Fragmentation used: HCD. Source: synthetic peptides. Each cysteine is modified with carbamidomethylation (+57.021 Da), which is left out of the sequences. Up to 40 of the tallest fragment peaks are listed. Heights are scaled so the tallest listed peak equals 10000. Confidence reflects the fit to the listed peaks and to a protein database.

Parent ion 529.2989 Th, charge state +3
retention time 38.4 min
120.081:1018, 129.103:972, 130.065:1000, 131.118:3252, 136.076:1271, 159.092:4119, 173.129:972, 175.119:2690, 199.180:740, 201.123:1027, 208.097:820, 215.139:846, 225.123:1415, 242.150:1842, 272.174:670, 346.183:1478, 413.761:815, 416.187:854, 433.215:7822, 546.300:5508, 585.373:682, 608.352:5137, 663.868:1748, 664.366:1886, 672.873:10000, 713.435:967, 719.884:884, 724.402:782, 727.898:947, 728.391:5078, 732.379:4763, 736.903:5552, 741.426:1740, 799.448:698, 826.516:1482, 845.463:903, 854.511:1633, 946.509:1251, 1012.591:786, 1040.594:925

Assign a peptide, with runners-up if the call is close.
LQELRTIWLSGNR - 0.99

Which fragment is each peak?
175.12 y1 +R; 346.18 y3 +GN; 433.22 y4 +S; 546.30 y5 +L; 732.38 y6 +W; 845.46 y7 +I; 946.51 y8 +T; 608.35 y10(2+) +LR; 672.87 y11(2+) +E; 736.90 y12(2+) +Q; 242.15 b2 +LQ; 741.43 b6; 854.51 b7 +I; 1040.59 b8 +W; 416.19 y4-NH3; 663.87 y11-H2O(2+); 664.37 y11-NH3(2+); 727.90 y12-H2O(2+); 728.39 y12-NH3(2+); 225.12 b2-NH3; 724.40 b6-NH3; 713.44 a6; 826.52 a7; 1012.59 a8; 173.13 int(LS-CO); 201.12 int(LS); 215.14 int(TI); 159.09 W immonium

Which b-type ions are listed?
b2, b6, b7 and b8.

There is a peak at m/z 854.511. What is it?
Identity of m/z 854.511: b7 - the first 7 residues (LQELRTI), charge 1+.